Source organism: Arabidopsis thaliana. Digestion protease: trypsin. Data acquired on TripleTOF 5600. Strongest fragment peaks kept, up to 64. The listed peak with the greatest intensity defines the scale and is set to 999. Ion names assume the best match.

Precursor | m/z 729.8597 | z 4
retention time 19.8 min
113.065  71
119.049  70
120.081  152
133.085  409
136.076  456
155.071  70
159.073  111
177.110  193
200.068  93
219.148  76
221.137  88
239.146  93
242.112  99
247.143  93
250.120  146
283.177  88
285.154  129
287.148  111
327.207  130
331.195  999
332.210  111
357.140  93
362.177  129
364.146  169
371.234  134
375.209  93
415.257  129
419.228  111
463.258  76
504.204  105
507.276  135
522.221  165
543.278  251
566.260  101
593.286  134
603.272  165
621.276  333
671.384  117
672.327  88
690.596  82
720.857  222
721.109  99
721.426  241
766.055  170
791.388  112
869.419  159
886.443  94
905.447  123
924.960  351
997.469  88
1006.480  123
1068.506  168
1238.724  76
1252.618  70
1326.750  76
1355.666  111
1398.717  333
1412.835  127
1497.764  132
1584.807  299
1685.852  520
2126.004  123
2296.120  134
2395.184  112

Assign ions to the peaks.
331.195  y3
543.278  y5
671.384  y6
1398.717  y12
1497.764  y13
1584.807  y14
1685.852  y15
924.960  y16^2
1006.480  y17^2
2126.004  y18
2296.120  y20
766.055  y20^3
2395.184  y21
886.443  y23^3
159.073  b2
522.221  b5
621.276  b6
791.388  b8
905.447  b9
1068.506  b10
997.469  y17-H2O^2
242.112  b3-H2O
357.140  b4-H2O
504.204  b5-H2O
603.272  b6-H2O
219.148  int FV-CO
247.143  int FV
285.154  int GLN
120.081  imm F
136.076  imm Y

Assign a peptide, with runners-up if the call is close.
ASTDFVGLNYYTSVFSNHLEKPDPSK
How sure: 99%